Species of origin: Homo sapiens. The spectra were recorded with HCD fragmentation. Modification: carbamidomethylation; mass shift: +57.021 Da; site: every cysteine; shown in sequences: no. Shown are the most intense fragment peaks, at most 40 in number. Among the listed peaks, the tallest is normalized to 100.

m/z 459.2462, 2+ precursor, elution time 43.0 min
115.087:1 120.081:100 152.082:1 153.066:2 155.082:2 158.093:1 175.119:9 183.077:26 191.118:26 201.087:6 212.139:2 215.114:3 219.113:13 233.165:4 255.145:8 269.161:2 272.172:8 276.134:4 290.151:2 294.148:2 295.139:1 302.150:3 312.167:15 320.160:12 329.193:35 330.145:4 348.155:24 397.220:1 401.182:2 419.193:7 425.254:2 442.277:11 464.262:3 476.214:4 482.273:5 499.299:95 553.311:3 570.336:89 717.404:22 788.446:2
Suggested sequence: [Acetyl]-SAFAGLGPR, probability 99%
PTMs: acetylation on the N-terminus
Molecular formula: C41H64N12O12
Intensity explained: 95%
Backbone bonds with an ion: 8 of 8
Species: Homo sapiens
Order taken from the database: none
Labelled peaks:
175.119	y(1) +R
272.172	y(2) +P
329.193	y(3) +G
442.277	y(4) +L
499.299	y(5) +G
570.336	y(6) +A
717.404	y(7) +F
788.446	y(8) +A
201.087	b(2) +[Acetyl]-SA
348.155	b(3) +F
419.193	b(4) +A
476.214	b(5) +G
158.093	y(1)-NH3
255.145	y(2)-NH3
312.167	y(3)-NH3
425.254	y(4)-NH3
482.273	y(5)-NH3
553.311	y(6)-NH3
183.077	b(2)-H2O
330.145	b(3)-H2O
401.182	b(4)-H2O
320.160	a(3)
155.082	int(GP)
191.118	int(AF-CO)
219.113	int(AF)
276.134	int(FAG)
290.151	int(AFA)
120.081	immonium F